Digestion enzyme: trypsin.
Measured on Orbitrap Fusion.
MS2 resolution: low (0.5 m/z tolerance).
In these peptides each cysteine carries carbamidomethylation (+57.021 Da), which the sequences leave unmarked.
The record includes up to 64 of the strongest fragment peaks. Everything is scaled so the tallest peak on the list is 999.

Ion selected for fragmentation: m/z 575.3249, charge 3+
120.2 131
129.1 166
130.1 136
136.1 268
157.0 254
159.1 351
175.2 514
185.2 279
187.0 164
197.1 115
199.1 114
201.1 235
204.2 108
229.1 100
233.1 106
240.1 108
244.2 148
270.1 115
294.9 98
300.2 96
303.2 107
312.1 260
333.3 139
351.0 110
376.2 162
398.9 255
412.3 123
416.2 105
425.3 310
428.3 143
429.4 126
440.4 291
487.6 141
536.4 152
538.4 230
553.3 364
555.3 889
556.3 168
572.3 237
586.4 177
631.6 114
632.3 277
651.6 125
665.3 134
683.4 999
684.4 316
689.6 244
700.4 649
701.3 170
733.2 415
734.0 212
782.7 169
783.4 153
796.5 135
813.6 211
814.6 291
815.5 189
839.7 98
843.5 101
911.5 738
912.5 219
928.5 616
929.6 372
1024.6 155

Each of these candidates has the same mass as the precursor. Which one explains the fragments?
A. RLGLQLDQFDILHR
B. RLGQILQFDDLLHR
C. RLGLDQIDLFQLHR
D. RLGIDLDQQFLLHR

Which one? C, RLGLDQIDLFQLHR.

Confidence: secure
Ion assignments:
120.2 → Imm-F
129.1 → a1
175.2 → y1
270.1 → b2
312.1 → y2
398.9 → b7^2+
412.3 → a4
425.3 → y3
440.4 → b4
553.3 → y4
555.3 → b5
556.3 → b5 isotope
586.4 → b10^2+
683.4 → b6
684.4 → b6 isotope
700.4 → y5
701.3 → y5 isotope
796.5 → b7 or y6-NH3
813.6 → y6
911.5 → b8
912.5 → b8 isotope
928.5 → y7
929.6 → y7 isotope
1024.6 → b9